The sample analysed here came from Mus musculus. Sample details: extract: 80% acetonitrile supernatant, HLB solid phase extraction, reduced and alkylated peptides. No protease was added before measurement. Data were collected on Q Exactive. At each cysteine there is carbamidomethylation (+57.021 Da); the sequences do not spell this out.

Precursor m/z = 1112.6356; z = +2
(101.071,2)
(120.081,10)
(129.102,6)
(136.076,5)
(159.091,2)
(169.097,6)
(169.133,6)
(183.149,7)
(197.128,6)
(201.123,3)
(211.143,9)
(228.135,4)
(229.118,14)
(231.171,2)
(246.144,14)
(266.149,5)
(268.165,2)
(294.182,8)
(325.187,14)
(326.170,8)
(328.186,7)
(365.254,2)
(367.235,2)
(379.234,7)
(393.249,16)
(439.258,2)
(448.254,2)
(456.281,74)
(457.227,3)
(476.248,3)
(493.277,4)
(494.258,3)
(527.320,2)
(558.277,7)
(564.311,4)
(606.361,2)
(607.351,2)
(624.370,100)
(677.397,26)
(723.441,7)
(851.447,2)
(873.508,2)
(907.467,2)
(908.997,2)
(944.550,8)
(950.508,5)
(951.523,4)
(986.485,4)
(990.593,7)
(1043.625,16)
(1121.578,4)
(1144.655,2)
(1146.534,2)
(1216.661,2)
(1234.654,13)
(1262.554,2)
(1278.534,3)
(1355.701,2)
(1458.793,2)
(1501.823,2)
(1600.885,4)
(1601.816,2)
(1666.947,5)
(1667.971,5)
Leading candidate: DLVETPPVVGNLPVAVPAPLNL
Est. probability: 0.99
Precursor mass error: +2.3 ppm | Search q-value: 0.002 | Organism: Mus musculus | Observed mass: 2223.257 Da | Stretches of unproven order: D1-L2, P6-V8, G10-N11, P13-A15, P19-L20, N21-L22
Matched peaks:
169.097	internal PA
169.133	internal PV-CO
183.149	internal LP-CO
197.128	internal PV
201.123	a2
211.143	internal LP
228.135	y2-H2O
229.118	b2
246.144	y2
266.149	internal PAP
268.165	internal PVA
294.182	internal PPV
325.187	internal NLP
328.186	b3
367.235	internal PVAV
379.234	internal PAPL
393.249	internal PPVV
439.258	y4-NH3
456.281	y4
457.227	b4
493.277	internal PAPLN
527.320	y5
558.277	b5
564.311	internal PPVVGN
607.351	y6-NH3
624.370	y6
723.441	y7
851.447	b8
950.508	b9
990.593	y10
1121.578	b11
1216.661	b12-H2O
1234.654	b12
1501.823	b15
1600.885	b16